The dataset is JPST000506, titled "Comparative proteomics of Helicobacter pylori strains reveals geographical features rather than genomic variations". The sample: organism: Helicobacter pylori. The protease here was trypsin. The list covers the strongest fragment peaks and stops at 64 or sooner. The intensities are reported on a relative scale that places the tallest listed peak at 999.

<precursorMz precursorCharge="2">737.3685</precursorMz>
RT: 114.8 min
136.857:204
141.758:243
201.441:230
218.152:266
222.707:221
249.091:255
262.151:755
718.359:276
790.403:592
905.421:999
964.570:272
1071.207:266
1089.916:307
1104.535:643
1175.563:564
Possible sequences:
1) AVQAAQDGQTLESR [90%]
Formula: C59H100N20O24
Calculated mass: 1472.7219 Da
Error: +0.3 ppm
Share of listed intensity explained: 42%
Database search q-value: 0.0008
From protein: Flagellin B (flaB, Q07911)
Residues: 96-109
Protein's organism: Helicobacter pylori
Neutral mass: 1472.722 Da
Order taken from the database: A1-Q3, A5-D7, G8-E12, S13-R14
Peak labels:
262.151,y2
790.403,y7
1104.535,y10
1175.563,y11